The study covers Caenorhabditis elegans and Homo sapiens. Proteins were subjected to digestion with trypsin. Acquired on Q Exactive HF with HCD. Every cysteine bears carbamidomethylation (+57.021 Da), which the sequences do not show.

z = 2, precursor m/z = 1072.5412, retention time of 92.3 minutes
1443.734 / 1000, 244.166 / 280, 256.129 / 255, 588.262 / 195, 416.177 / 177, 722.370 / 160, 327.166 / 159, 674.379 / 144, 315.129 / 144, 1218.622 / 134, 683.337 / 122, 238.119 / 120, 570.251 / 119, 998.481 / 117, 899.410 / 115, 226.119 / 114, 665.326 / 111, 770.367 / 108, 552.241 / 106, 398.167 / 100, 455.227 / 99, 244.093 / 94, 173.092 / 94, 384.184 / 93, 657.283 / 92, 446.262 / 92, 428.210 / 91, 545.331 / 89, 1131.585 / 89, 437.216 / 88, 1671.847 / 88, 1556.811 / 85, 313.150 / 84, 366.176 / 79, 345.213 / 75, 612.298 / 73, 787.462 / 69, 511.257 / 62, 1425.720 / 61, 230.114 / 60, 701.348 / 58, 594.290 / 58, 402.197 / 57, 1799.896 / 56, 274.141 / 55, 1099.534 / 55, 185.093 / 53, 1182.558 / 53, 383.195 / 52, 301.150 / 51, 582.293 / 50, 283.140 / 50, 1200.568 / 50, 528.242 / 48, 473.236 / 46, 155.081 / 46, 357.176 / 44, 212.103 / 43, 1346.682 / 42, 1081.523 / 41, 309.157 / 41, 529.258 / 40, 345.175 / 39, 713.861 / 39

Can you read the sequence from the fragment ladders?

Precursor m/z 1072.5412, charge 2+, neutral mass 2143.068 Da.

y ions: C-terminus first, starting mass water plus a proton (19.018):
y2 244.166: +225.148 = a gap that may be K + P (this step gives no order)
y3 345.213: +101.047 = T
y4 446.262: +101.049 = T
y5 545.331: +99.069 = V
y6 674.379: +129.048 = E
y7 787.462: +113.083 = L/I
y ion 1131.585: +344.123 = a stretch of undetermined residues
y ion 1218.622: +87.037 = S
y ion 1346.682: +128.060 = Q
y ion 1443.734: +97.052 = P
y ion 1556.811: +113.077 = L/I
y ion 1671.847: +115.036 = D
Last y ion to whole peptide (MH+): 472.23 = a stretch of undetermined residues

Start at 1.007 (a proton) and follow the b series from the N-terminus:
b2 173.092: +172.085 = a gap that may be A + T (this step gives no order)
b3 274.141: +101.049 = T
b4 345.175: +71.034 = A
b5 402.197: +57.022 = G
b6 473.236: +71.039 = A
b7 588.262: +115.026 = D
b8 701.348: +113.086 = L/I

Reading, N- to C-terminus: [gap 172.085]TAGADLPQS[gap 344.123]LEVTT[gap 225.148] (unresolved stretches are given as masses). L = Leu or Ile.

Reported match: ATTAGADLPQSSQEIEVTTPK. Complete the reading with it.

- AT: calculated 172.085, observed 172.085
- SQE: calculated 344.133, observed 344.123
- PK: calculated 225.148, observed 225.148
Its calculated mass is 2143.064 Da, and the precursor gives 2143.068.

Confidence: very strong, 99%
Identified fragments: y13 1443.734 | y2 244.166 | b3-H2O 256.129 | b7 588.262 | y13++ 722.370 | b4-H2O 327.166 | y6 674.379 | int AGAD 315.129 | y11 1218.622 | b8-H2O 683.337 | b7-H2O 570.251 | int PQ 226.119 | y12-NH3++ 665.326 | b6-H2O 455.227 | int GAD 244.093 | b2 173.092 | b5-H2O 384.184 | int PQSSQE 657.283 | y4 446.262 | y5 545.331 | y10 1131.585 | y15 1671.847 | y14 1556.811 | int PQS 313.150 | y3 345.213 | y7 787.462 | y13-H2O 1425.720 | int TAG 230.114 | b8 701.348 | b5 402.197 | b3 274.141 | int TAGA 301.150 | int PQSSQ 528.242 | b6 473.236 | b2-H2O 155.081 | int GADL 357.176 | int TAG-H2O 212.103 | y12 1346.682 | b4 345.175 | y13-NH3++ 713.861